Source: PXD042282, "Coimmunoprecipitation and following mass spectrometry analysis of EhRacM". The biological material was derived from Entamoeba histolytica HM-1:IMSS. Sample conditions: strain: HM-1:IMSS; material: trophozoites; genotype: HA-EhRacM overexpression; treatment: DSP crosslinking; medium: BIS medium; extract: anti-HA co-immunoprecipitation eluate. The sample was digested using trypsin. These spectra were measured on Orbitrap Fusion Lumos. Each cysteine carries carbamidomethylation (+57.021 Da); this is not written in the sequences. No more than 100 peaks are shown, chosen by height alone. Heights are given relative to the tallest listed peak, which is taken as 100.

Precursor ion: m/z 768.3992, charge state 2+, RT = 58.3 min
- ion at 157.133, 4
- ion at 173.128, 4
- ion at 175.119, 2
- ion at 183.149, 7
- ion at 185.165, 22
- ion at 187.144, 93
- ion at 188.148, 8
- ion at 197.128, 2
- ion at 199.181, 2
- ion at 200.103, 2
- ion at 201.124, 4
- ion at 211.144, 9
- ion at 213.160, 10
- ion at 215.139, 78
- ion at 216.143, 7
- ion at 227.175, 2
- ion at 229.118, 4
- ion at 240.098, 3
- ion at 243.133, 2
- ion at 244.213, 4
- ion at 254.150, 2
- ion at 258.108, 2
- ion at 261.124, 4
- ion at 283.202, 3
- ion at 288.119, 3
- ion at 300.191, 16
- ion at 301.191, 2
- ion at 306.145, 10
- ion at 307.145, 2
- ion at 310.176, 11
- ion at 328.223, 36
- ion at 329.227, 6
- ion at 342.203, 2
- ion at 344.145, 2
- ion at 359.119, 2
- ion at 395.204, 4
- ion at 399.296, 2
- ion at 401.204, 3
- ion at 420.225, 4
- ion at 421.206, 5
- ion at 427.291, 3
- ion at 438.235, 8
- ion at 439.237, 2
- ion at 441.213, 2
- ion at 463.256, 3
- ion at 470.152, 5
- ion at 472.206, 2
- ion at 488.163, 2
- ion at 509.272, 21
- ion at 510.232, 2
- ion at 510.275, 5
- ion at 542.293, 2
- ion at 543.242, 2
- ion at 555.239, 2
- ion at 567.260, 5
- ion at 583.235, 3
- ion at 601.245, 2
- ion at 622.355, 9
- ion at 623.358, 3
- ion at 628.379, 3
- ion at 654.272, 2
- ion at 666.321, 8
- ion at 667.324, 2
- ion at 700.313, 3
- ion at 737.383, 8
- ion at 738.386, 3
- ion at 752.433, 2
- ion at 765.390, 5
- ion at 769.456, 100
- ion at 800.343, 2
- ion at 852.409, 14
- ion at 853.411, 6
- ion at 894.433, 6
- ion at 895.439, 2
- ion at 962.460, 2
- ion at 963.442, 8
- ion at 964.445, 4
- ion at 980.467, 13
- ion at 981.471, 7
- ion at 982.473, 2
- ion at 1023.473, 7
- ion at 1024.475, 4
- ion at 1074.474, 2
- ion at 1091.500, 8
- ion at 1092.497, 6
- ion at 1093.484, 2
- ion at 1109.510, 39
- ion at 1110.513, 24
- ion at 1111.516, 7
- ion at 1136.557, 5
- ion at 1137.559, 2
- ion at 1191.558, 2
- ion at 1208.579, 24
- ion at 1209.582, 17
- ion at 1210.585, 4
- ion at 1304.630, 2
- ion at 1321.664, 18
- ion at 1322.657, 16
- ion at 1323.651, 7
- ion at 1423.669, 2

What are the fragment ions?
310.176 is y2 | 438.235 is y3 | 509.272 is y4 | 622.355 is y5 | 737.383 is y6 | 852.409 is y7 | 980.467 is y8 | 1109.510 is y9 | 1208.579 is y10 | 1321.664 is y11 | 215.139 is b2 | 328.223 is b3 | 427.291 is b4 | 420.225 is y3-H2O | 421.206 is y3-NH3 | 962.460 is y8-H2O | 963.442 is y8-NH3 | 1091.500 is y9-H2O | 1191.558 is y10-NH3 | 1304.630 is y11-NH3 | 197.128 is b2-H2O | 187.144 is a2 | 399.296 is a4 | 185.165 is int LV-CO | 199.181 is int IL-CO | 200.103 is int AQ | 201.124 is int VE-CO | 213.160 is int LV | 227.175 is int IL | 229.118 is int VE | 240.098 is int EQ-H2O | 258.108 is int EQ | 342.203 is int LVE | 344.145 is int DDI | 359.119 is int QDD | 472.206 is int VEQD | 488.163 is int EQDD | 188.148 is a2 isotope | 216.143 is b2 isotope | 329.227 is b3 isotope | 439.237 is y3 isotope | 510.275 is y4 isotope | 623.358 is y5 isotope | 738.386 is y6 isotope | 853.411 is y7 isotope | 964.445 is y8-NH3 isotope | 981.471 is y8 isotope | 982.473 is y8 2nd isotope | 1092.497 is y9-H2O isotope | 1110.513 is y9 isotope | 1111.516 is y9 2nd isotope | 1209.582 is y10 isotope | 1210.585 is y10 2nd isotope | 1322.657 is y11 isotope | 1323.651 is y11 2nd isotope

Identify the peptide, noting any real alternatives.
TILVEQDDIAQYK
Posterior probability: 0.99
Lower-ranked matches: none close
Looks chimeric with: ITGELEEVGVDYGR, 2+, precursor 768.88. Ions: 175.119 is y1 | 395.204 is y3 | 401.204 is b4 | 510.232 is y4 | 666.321 is y6 | 765.390 is y7 | 894.433 is y8 | 1023.473 is y9 | 1136.557 is y10 | 1423.669 is y13